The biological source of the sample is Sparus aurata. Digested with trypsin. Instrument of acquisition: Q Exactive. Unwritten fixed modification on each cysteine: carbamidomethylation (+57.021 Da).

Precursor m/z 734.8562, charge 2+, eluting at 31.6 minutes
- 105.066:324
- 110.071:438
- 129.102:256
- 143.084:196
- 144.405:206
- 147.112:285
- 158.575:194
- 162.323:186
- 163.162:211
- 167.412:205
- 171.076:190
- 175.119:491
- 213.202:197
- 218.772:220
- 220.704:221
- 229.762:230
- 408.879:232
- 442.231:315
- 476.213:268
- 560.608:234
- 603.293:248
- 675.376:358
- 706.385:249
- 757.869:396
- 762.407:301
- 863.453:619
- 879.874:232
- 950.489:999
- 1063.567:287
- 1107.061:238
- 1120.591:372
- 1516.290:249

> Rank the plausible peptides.
SCTGLSTSTVATQR (98%)

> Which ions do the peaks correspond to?
950.489 y(9), 863.453 y(8), 175.119 y(1), 1120.591 y(11), 675.376 y(6), 762.407 y(7), 1063.567 y(10)

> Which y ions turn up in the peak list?
y1, y6, y7, y8, y9, y10 and y11.

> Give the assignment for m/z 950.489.
You are looking at y(9) at m/z 950.489, which corresponds to the last 9 residues (STSTVATQR), charge 1+.

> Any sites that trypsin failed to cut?
No site was missed.

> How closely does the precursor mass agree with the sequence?
Referenced to the computed m/z of 734.8567, the error is -0.6 ppm.